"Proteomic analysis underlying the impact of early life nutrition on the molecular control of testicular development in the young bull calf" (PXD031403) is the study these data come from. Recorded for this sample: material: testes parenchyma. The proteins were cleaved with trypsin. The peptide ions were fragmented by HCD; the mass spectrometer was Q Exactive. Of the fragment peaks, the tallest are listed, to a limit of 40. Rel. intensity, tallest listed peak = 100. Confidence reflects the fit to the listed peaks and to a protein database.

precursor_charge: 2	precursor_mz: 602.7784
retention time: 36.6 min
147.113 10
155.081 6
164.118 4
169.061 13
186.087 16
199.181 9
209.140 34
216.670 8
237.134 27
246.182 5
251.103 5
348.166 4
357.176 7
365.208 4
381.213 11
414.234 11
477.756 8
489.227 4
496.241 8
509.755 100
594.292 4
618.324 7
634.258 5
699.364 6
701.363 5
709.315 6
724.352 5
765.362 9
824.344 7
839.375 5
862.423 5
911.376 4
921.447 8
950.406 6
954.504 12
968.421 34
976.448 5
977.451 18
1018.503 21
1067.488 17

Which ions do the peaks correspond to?
m/z 147.11: y1
m/z 381.21: y3
m/z 496.24: y4
m/z 724.35: y6
m/z 839.38: y7
m/z 968.42: y8
m/z 1067.49: y9
m/z 237.13: b2
m/z 594.29: b5
m/z 709.32: b6
m/z 824.34: b7
m/z 911.38: b8
m/z 950.41: y8-H2O
m/z 348.17: b3-H2O
m/z 209.14: a2

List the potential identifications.
1) HVEDLDDSFK, 99%

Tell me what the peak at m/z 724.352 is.
m/z 724.352, ion y6, the last 6 residues (LDDSFK), charge 1+.

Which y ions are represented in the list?
y1, y3, y4, y6, y7, y8 and y9.

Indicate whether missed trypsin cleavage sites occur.
Missed cleavages: none.